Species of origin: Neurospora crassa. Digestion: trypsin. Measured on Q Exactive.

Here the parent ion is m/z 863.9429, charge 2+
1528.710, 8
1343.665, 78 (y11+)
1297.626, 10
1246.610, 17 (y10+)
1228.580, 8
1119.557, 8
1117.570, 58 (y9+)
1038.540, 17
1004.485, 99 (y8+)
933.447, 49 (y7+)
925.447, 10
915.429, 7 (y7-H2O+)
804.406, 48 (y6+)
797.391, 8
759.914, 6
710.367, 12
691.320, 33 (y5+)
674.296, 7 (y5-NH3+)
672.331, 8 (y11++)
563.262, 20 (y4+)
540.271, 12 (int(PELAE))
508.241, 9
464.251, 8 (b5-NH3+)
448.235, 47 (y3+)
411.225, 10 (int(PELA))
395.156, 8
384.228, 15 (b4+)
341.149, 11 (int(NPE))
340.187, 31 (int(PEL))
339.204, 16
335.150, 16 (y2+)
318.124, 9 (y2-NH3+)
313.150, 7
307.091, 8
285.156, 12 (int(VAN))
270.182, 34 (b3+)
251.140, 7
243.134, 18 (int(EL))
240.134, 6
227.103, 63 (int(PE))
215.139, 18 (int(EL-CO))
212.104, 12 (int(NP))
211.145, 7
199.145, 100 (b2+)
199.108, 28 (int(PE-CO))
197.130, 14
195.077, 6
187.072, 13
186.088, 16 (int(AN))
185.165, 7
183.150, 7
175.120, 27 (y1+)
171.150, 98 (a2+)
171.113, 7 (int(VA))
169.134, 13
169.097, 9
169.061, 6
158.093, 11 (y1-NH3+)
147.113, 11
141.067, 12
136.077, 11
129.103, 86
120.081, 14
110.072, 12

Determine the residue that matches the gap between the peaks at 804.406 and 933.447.
The spacing comes out at 129.041. That corresponds to glutamate (E), residue mass 129.043.

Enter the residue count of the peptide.
Peptide length = 15 residues.

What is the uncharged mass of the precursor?
1725.871 Da; that is (m/z − 1.00728) times 2.

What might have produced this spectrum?
VVANPELAEIQDIC[Carbamidomethyl]R
Chance of being right: 99%
Other candidates: n/a

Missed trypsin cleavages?
No site was missed.

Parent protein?
Aminotransferase (NCU03500, F5HES1), residues 243 to 257.

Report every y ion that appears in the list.
y1, y2, y3, y4, y5, y6, y7, y8, y9, y10 and y11.

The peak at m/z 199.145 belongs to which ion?
It is b2+ at m/z 199.145: the first 2 residues (VV), charge 1+.